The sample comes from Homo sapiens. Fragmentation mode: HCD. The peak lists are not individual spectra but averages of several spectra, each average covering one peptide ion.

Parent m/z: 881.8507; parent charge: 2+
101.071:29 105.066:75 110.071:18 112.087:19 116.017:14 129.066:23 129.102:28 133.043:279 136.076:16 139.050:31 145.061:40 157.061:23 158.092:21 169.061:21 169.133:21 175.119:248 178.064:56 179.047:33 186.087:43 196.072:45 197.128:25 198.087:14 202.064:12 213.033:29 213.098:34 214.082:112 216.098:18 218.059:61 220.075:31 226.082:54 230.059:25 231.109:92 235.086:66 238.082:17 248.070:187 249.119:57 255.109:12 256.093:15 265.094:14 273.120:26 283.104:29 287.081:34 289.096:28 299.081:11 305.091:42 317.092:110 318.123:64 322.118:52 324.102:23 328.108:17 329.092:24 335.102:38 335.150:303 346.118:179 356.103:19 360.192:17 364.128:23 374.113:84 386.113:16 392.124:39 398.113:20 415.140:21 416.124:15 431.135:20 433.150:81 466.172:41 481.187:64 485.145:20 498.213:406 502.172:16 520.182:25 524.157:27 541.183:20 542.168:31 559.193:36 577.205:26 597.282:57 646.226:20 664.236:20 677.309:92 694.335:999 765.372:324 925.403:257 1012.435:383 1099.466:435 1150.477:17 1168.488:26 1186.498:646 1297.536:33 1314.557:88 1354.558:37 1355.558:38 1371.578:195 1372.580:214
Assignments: y1 +R (175.12), y2 +C[+57.0215] (335.15), y3 +Y (498.21), y4 +V (597.28), y5 +P (694.34), y6 +A (765.37), y7 +C[+57.0215] (925.40), y8 +S (1012.44), y9 +S (1099.47), y10 +S (1186.50), y11 +Q (1314.56), y12 +G (1371.58), b2 +GS (145.06), b4 +SC[+57.0215] (392.12), b6 +GQ (577.21), b7 +S (664.24), y1-NH3 (158.09), y2-NH3 (318.12), y3-NH3 (481.19), y5-NH3 (677.31), y10-H2O (1168.49), y11-NH3 (1297.54), y12-NH3 (1354.56), b3-H2O (214.08), b4-H2O (374.11), b5-H2O (431.14), b6-H2O (559.19), b7-H2O (646.23), a4 (364.13), internal-PV-CO (169.13), internal-GQ (186.09), internal-PV (197.13), internal-QS-H2O (198.09), internal-QS (216.10), internal-C[+57.0215]G (218.06), internal-SC[+57.0215]-CO (220.08), internal-SC[+57.0215]-H2O (230.06), internal-SC[+57.0215] (248.07), internal-GQS-H2O (255.11), internal-GQS (273.12), internal-SC[+57.0215]G-H2O (287.08), internal-SC[+57.0215]G (305.09), internal-SSC[+57.0215]-H2O (317.09), internal-YC[+57.0215] (324.10), internal-SSC[+57.0215] (335.10), internal-C[+57.0215]GQ (346.12), internal-PVY (360.19), internal-SC[+57.0215]GQ (433.15), imm Q (101.07), imm R-NH3 (112.09), imm C(cam) (133.04), imm Y (136.08), y12-NH3 isotope (1355.56), y12 isotope (1372.58)
Call: GSSC[+57.0215]GQSSSC[+57.0215]APVYC[+57.0215]R, 99%
PTMs: carbamidomethylation on C4, carbamidomethylation on C10 and carbamidomethylation on C15 | Elemental formula: C67H107N23O27S3 | Calculated mass: 1761.6869 Da | Cleavages seen: 13 of 15 | Order not shown by the fragments: G1-S2, S3-C4